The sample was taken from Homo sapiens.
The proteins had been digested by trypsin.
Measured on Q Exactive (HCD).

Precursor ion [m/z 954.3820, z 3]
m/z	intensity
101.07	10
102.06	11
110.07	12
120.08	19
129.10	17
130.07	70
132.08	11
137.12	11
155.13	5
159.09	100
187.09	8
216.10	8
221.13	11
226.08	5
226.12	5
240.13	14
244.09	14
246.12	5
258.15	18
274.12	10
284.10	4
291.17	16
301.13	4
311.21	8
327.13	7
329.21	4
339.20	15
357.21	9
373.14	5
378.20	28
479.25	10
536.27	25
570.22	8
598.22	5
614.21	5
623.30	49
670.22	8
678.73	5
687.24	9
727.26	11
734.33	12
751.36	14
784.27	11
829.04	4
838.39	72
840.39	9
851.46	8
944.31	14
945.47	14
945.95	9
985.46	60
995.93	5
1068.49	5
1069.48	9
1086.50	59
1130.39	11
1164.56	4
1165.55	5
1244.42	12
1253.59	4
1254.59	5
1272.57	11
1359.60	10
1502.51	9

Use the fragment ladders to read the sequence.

A precursor at m/z 954.3820 with charge 3+ means a neutral mass of 2860.124 Da.

From a start of water plus a proton (19.018), the y ions read from the C-terminal end:
y? 291.17: +272.15 = an unread stretch
y? 378.20: +87.03 = S
y? 479.25: +101.05 = T
y? 536.27: +57.02 = G
y? 623.30: +87.03 = S
y? 751.36: +128.06 = Q
y? 838.39: +87.03 = S
y? 985.46: +147.07 = F
y? 1086.50: +101.04 = T
y? 1272.57: +186.07 = W
y? 1359.60: +87.03 = S
How far from the last y ion to MH+? 1501.53 = an unread stretch

b fragments, read from the N-terminus, starting with one proton (1.007):
b? 598.22: +597.21 = an unread stretch
b? 727.26: +129.04 = E
b? 784.27: +57.01 = G
b? 944.31: +160.04 = C(+57.02)
b? 1130.39: +186.08 = W
b? 1244.42: +114.03 = N
b? 1502.51: +258.09 = perhaps E + E

The steps fix <gap 597.21>EGC[+57.0215]WN<gap 258.09>SWTFSQSGTS<gap 272.15>, where a mass stands for residues that they leave open.

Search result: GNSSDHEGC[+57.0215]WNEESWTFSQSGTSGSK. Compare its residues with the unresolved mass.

- GNSSDH: calculated 597.214, observed 597.21
- EE: calculated 258.085, observed 258.09
- GSK: calculated 272.148, observed 272.15
Peptide mass: 2860.127 Da (calculated).

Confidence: confident, 99%
Assigned peaks:
291.17 y3
378.20 y4
479.25 y5
536.27 y6
623.30 y7
751.36 y8
838.39 y9
985.46 y10
1086.50 y11
1272.57 y12
1359.60 y13
598.22 b6
727.26 b7
784.27 b8
944.31 b9
1130.39 b10
1244.42 b11
687.24 b12++
1502.51 b13
129.10 y1-H2O
734.33 y8-NH3
1068.49 y11-H2O
1069.48 y11-NH3
1254.59 y12-H2O
614.21 b11-NH3++
678.73 b12-NH3++
570.22 a6
216.10 internal SQ
226.08 internal NE-H2O
244.09 internal NE
246.12 internal SW-CO
274.12 internal SW
301.13 internal WN
373.14 internal NEE
101.07 imm. Q
102.06 imm. E
110.07 imm. H
120.08 imm. F
159.09 imm. W